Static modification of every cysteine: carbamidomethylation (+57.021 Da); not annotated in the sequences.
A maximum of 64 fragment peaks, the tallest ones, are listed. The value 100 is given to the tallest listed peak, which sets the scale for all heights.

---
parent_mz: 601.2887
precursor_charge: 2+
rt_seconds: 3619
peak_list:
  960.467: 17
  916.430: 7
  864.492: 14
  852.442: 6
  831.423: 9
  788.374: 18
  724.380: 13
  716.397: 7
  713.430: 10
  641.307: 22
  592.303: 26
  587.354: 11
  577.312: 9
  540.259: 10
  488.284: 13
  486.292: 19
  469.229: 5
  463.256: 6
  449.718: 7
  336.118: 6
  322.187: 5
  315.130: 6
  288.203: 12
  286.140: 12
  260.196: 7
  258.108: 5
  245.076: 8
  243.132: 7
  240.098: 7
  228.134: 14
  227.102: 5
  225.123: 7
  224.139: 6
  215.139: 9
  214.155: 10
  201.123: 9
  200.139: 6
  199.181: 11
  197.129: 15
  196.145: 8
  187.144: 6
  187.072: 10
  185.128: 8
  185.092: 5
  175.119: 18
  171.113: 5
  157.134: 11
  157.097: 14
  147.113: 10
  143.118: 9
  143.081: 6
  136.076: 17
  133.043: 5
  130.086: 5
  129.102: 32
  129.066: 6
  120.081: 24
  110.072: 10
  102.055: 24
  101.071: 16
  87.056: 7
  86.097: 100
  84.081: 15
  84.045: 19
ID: VGEQFTAM(ox)FR (very high, 99%)
Matched intensity: 33%
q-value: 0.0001
Observed mass: 1200.563 Da
Order not fixed by the main ion series: V1-G2, A7-M8
Peak labels:
- 175.119: y1
- 322.187: y2
- 540.259: y4
- 641.307: y5
- 788.374: y6
- 916.430: y7
- 157.097: b2
- 286.140: b3
- 577.312: y5-CH4SO
- 724.380: y6-CH4SO
- 852.442: y7-CH4SO
- 449.718: y7-H2O^2+
- 129.102: a2
- 315.130: int(GEQ)
- 84.045: imm E-H2O
- 101.071: imm Q
- 102.055: imm E
- 120.081: imm F

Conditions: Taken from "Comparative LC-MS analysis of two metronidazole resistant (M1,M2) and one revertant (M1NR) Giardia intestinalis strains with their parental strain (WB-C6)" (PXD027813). Sample species: Giardia lamblia ATCC 50803. Experimental condition: material: trophozoite cells; medium: TYI-S-33; strain: WB-C6; genotype: parental, metronidazole sensitive. Digested with trypsin. These are HCD spectra acquired on Q Exactive Plus.